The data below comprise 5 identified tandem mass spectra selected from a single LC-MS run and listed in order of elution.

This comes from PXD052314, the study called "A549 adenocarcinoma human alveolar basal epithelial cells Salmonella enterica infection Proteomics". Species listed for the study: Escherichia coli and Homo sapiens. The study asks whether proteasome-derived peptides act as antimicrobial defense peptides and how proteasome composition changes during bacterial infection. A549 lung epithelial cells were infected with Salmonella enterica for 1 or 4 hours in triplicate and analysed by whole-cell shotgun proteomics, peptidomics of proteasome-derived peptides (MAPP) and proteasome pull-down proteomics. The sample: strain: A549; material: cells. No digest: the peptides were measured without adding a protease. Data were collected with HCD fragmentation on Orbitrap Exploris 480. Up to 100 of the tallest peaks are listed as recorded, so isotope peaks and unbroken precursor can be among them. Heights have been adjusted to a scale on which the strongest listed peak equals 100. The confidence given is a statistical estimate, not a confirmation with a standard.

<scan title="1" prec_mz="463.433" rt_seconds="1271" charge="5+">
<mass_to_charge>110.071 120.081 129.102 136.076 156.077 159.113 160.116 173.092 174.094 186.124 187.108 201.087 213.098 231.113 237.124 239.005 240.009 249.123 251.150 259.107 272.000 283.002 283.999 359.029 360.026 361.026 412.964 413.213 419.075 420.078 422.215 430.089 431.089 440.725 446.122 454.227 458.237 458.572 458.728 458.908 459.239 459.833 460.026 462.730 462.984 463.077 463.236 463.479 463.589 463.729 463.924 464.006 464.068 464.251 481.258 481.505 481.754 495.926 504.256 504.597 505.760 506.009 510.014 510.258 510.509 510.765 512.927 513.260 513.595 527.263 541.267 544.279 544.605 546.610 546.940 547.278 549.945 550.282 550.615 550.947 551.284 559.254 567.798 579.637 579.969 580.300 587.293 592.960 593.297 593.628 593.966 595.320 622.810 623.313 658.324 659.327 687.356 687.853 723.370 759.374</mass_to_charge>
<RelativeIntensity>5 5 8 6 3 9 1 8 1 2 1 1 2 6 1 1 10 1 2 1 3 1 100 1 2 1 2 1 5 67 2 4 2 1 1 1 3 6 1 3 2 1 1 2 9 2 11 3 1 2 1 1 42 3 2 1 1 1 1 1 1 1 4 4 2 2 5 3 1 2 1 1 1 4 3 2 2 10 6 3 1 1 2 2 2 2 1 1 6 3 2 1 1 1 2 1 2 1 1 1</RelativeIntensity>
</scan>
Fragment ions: y1 156.077; y2 213.098; y4 504.256; y14(2+) 687.356; y14(3+) 458.572; y15(3+) 512.927; y16(3+) 546.610; y17(3+) 579.637; b19(3+) 658.324; b2-18 259.107; b5-18 559.254; b7-18 759.374; a2 249.123; precursor-18(5+) 459.833; precursor-17(5+) 460.026; immonium H 110.071; immonium F 120.081; immonium Y 136.076; y14(3+) M+1 458.908; y14(3+) M+2 459.239; y15(3+) M+1 513.260; y15(3+) M+2 513.595; y16(3+) M+1 546.940; y16(3+) M+2 547.278; y17(3+) M+1 579.969; y17(3+) M+2 580.300; y14(2+) M+1 687.853
Peptide candidates:
* EFDGKVTYGQKRAAGGGSYKGH (prob. 90%)
Modifications: none; Monoisotopic mass: 2312.1298 Da

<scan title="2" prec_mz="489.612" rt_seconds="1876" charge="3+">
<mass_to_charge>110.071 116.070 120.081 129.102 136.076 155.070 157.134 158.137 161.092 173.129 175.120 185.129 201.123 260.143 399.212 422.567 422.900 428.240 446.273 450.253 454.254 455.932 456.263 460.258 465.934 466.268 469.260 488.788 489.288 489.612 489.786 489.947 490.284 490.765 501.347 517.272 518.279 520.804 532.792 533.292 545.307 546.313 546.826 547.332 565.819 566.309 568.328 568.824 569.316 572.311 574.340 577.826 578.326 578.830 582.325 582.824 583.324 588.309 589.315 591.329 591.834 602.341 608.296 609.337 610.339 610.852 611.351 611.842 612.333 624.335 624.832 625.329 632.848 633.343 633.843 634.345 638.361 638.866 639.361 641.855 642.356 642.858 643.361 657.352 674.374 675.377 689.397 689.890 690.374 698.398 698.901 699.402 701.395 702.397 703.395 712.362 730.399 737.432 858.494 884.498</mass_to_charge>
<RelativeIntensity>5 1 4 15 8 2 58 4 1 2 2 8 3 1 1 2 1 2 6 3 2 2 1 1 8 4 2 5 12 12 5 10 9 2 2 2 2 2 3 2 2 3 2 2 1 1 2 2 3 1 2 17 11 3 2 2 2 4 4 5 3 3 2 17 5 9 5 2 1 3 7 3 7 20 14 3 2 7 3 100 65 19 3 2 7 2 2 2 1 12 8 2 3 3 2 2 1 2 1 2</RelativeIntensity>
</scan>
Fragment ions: y4 446.273; y5 609.337; y6 737.432; y7 884.498; y8(2+) 520.804; y9(2+) 577.826; y10(2+) 641.855; y10(3+) 428.240; y11(2+) 698.398; y11(3+) 465.934; b2 185.129; b6 730.399; b7 858.494; y2-18 201.123; y5-18 591.329; y9-17(2+) 569.316; y10-18(2+) 632.848; y10-17(2+) 633.343; y11-18(2+) 689.397; y11-17(2+) 689.890; b5-17 566.309; a2 157.134; precursor(3+) 489.612; internal QNR 399.212; internal NRFK 546.313; immonium F 120.081; immonium Y 136.076; a2 M+1 158.137; y11(3+) M+1 466.268; precursor(3+) M+1 489.947; precursor(3+) M+2 490.284; y9(2+) M+1 578.326; y9(2+) M+2 578.830; y5 M+1 610.339; y10-17(2+) M+1 633.843; y10-17(2+) M+2 634.345; y10(2+) M+1 642.356; y10(2+) M+2 642.858; y10(2+) M+3 643.361; y11(2+) M+1 698.901; y11(2+) M+2 699.402
Peptide candidates:
* AIQNRFKYARVT (prob. 99%)
Modifications: none; Monoisotopic mass: 1465.8154 Da

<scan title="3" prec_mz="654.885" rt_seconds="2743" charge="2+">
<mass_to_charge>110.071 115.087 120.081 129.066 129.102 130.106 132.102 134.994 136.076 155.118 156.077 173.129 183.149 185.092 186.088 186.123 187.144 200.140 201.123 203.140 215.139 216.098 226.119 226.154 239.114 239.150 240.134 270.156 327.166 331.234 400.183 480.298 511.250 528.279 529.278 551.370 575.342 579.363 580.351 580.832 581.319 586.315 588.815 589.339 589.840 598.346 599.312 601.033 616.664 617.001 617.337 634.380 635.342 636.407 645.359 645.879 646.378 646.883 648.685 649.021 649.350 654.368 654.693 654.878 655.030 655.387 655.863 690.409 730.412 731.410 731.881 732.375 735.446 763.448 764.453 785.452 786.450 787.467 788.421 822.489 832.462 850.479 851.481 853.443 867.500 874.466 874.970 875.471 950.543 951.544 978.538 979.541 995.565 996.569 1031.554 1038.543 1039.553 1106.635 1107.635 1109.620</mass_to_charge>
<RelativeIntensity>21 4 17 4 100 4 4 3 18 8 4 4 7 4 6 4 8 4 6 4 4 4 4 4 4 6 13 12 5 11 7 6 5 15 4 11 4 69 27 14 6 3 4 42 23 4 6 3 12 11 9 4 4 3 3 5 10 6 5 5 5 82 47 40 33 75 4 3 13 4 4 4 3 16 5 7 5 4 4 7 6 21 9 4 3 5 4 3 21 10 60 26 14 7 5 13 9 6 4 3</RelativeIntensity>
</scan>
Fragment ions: y1 132.102; y2 203.140; y3 331.234; y7 730.412; b2 270.156; b4 480.298; b5 579.363; b7 763.448; b8 850.479; b9 978.538; b10 1106.635; b11(2+) 589.339; b8-18 832.462; b11-17(2+) 580.832; a5 551.370; a8 822.489; a9 950.543; precursor-18(2+) 645.879; precursor-17(2+) 646.378; internal PSSQ 400.183; internal PSSQK 528.279; internal PSSQKA 599.312; internal PSSQK M+1 529.278; b11(2+) M+1 589.840; precursor-17(2+) M+1 646.883; y7 M+1 731.410; b7 M+1 764.453; b8 M+1 851.481; a9 M+1 951.544; b9 M+1 979.541; b10 M+1 1107.635
Peptide candidates:
* [+42.0106]-ARPLVPSSQKAL (prob. 99%)
Modifications: acetylation on the N-terminus; Monoisotopic mass: 1307.7561 Da

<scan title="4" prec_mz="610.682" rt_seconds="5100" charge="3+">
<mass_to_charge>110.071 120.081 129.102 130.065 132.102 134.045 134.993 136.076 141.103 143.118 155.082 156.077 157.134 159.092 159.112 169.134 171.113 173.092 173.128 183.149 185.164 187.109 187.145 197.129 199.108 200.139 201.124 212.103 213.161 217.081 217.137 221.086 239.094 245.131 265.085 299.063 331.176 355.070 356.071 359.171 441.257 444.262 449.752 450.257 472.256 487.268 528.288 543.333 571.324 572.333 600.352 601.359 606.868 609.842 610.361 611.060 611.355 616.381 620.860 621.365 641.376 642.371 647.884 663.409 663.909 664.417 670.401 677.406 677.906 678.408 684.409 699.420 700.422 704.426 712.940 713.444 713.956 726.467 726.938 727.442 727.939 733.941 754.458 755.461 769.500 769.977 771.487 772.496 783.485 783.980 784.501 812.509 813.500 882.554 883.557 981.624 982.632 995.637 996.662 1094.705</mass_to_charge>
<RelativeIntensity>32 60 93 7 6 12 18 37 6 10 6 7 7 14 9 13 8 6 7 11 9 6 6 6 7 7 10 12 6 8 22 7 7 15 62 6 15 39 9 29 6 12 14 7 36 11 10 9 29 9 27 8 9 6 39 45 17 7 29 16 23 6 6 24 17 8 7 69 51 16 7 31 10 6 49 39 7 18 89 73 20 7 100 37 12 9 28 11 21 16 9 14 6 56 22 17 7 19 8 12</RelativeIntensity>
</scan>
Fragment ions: y1 134.045; y2 265.085; b4 441.257; b5 528.288; b6 641.376; b7 754.458; b8 882.554; b12(2+) 620.860; b13(2+) 677.406; b14(2+) 726.938; b15(2+) 783.485; a7 726.467; internal PGG 212.103; internal PGGF 359.171; internal PGGFL 472.256; internal PGGFLV 571.324; immonium F 120.081; internal PGGFLV M+1 572.333; b12(2+) M+1 621.365; b13(2+) M+1 677.906; b13(2+) M+2 678.408; b14(2+) M+1 727.442; b14(2+) M+2 727.939; b7 M+1 755.461; b15(2+) M+1 783.980; b8 M+1 883.557
Peptide candidates:
* RNLGSLLKPGGFLVIMD (prob. 99%)
Modifications: none; Monoisotopic mass: 1829.0233 Da

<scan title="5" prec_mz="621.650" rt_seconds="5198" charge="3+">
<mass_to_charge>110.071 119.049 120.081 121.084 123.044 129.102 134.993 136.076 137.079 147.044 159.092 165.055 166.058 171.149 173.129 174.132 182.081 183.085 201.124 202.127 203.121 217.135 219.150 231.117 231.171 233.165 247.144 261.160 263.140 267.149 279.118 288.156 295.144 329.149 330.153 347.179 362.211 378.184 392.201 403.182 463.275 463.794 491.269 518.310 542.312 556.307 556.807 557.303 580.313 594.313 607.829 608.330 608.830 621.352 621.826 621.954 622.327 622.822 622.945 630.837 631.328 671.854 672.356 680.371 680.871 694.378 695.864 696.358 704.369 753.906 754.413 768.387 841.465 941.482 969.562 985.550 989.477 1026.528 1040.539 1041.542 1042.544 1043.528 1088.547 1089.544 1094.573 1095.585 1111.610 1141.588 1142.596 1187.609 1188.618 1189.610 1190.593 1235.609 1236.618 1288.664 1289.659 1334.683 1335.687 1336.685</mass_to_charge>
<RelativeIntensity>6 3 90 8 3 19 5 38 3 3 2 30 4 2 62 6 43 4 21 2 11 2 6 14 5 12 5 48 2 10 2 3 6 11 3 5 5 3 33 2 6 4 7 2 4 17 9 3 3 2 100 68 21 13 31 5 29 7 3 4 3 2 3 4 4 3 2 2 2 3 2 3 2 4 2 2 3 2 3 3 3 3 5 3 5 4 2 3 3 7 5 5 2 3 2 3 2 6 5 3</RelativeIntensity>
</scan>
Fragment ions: y1 182.081; y2 329.149; b2 201.124; b3 288.156; b4 403.182; b10 1141.588; b12(2+) 694.378; a2 173.129; immonium F 120.081; immonium Y 136.076; immonium F M+1 121.084; immonium Y M+1 137.079; a2 M+1 174.132; y1 M+1 183.085; b2 M+1 202.127; y2 M+1 330.153; b10 M+1 1142.596
Peptide candidates:
* SLSDYKGKYVVFFFY (prob. 99%)
Modifications: none; Monoisotopic mass: 1861.9291 Da